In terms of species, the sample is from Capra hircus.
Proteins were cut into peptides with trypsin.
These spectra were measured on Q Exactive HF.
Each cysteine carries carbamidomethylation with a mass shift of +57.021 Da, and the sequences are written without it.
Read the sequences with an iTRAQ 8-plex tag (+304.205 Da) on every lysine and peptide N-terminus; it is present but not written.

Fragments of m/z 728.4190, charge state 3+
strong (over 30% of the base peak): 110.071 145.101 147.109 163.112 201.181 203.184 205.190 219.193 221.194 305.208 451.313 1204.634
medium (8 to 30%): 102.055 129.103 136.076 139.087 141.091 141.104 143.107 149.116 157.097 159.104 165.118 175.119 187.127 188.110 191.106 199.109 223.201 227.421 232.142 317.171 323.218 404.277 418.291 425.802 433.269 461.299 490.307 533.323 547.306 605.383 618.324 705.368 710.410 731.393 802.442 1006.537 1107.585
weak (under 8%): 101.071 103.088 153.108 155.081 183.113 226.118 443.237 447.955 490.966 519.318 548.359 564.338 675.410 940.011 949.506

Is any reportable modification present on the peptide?
None to report.

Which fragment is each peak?
175.119  y(1)
232.142  y(2)
618.324  y(6)
731.393  y(7)
802.442  y(8)
949.506  y(9)
1006.537  y(10)
1107.585  y(11)
1204.634  y(12)
433.269  b(1)
547.306  b(2)
490.307  b(3)(2+)
519.318  a(2)
101.071  imm(Q)
102.055  imm(E)

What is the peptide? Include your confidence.
QNKPTGFALGSIEGR
Chance of being right: 99%
Competing matches: none

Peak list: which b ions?
b1, b2 and b3.

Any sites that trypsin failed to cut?
The peptide contains none.

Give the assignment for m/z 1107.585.
Peak at m/z 1107.585, assigned y(11): the last 11 residues (TGFALGSIEGR), charge 1+.

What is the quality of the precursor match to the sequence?
Against the calculated m/z of 728.4179, the error is +1.5 ppm.